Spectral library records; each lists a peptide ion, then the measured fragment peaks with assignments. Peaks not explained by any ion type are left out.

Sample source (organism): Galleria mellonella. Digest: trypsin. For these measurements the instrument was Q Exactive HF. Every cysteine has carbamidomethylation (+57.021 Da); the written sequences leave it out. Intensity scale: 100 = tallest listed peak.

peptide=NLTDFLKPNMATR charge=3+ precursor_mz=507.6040
-----
200.140   37% a2
211.109   4% b2-NH3
212.104   2% internal PN
215.140   2% internal LT
217.082   11% internal TD
228.135   9% b2
235.108   7% internal DF-CO
242.187   6% internal LK
263.102   5% internal DF
329.180   2% b3
345.175   4% y6^2+
347.206   5% y3
364.151   18% internal TDF
400.709   2% y7-NH3^2+
409.220   9% y7^2+
465.766   3% y8^2+
478.244   3% y4
539.298   6% y9^2+
592.289   7% y5
596.811   4% y10^2+
647.333   7% y11^2+
647.834   8% y11^2+ isotope
672.311   4% y6-NH3
689.342   100% y6
704.373   3% b6
800.408   5% y7-NH3
817.438   23% y7
930.517   6% y8
-----
Chance of being right: 0.99

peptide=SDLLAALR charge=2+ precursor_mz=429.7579
-----
201.124   5% internal DL-CO
203.067   27% b2
227.175   6% internal LL
229.118   2% internal DL
256.166   8% internal LAA
271.177   17% y2-NH3
288.156   3% a3
288.203   9% y2
298.142   4% b3-H2O
316.151   24% b3
342.211   10% y3-NH3
359.241   23% y3
369.250   3% internal LLAA
377.729   5% y7-NH3^2+
413.250   8% y4-NH3
526.334   2% y5-NH3
543.363   100% y5
656.447   41% y6
771.472   6% y7
-----
Chance of being right: 0.99

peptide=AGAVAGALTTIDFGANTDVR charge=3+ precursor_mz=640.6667
-----
200.103   51% b3
201.124   20% internal ID-CO
215.140   11% internal LT
228.135   11% internal GAV
229.118   12% internal ID
235.108   21% internal DF-CO
257.162   8% y2-NH3
263.104   11% internal DF
271.177   30% a4
274.188   88% y2
299.172   20% b4
342.213   9% a5
370.211   9% b5
389.216   8% y3
490.264   10% y4
498.271   23% b7
587.282   8% y5-NH3
596.289   14% y11-NH3^2+
604.309   35% y5
611.352   12% b8
675.343   27% y6
715.335   12% y7-NH3
732.365   100% y7
879.434   62% y8
977.438   8% y9-NH3
994.462   88% y9
1090.511   9% y10-NH3
1107.552   18% y10
1208.604   10% y11
-----
Chance of being right: 0.99

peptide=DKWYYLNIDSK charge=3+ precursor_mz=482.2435
-----
216.135   18% a2
226.120   19% b2-H2O
234.145   100% y2
244.129   19% b2
331.163   13% y3-H2O
349.173   71% y3
412.198   10% b3-H2O
430.210   21% b3
462.260   29% y4
478.246   16% internal KWY
513.218   12% internal WYY
558.292   17% y5-H2O
559.277   33% y5-NH3
565.278   21% a4
576.302   87% y5
593.272   76% b4
672.360   16% y6-NH3
689.383   39% y6
728.345   11% a5
756.334   43% b5
-----
Chance of being right: 0.99

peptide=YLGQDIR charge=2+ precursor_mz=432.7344
-----
201.124   8% internal DI-CO
229.119   3% internal DI
249.160   51% a2
271.178   6% y2-NH3
277.156   4% b2
288.203   81% y2
301.115   9% internal GQD
386.203   6% y3-NH3
403.232   4% y3
414.201   3% internal LGQD
531.291   5% y4
571.284   4% y5-NH3
588.311   100% y5
701.395   31% y6
-----
Chance of being right: 0.99

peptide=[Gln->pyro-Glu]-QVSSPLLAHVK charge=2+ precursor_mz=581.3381
-----
209.104   11% internal AH
209.140   7% internal HV-CO
211.108   16% b2
211.145   13% internal PL
237.135   11% internal HV
246.182   14% y2
270.146   4% a3
280.130   6% b3-H2O
298.141   21% b3
298.176   4% internal SPL
308.172   11% internal AHV
322.189   14% internal LAH
324.229   5% internal PLL
357.177   3% a4
367.163   21% b4-H2O
383.240   23% y3
385.170   5% b4
389.253   51% y7^2+
395.265   5% internal PLLA
421.257   8% internal LAHV
432.769   9% y8^2+
435.270   5% internal LLAH
454.279   36% y4
464.215   10% b5-H2O
482.230   4% b5
532.326   24% internal PLLAH
567.365   49% y5
595.310   6% b6
631.395   25% internal PLLAHV
680.447   33% y6
777.500   100% y7
864.534   9% y8
916.489   4% b9
951.564   7% y9
-----
Chance of being right: 0.99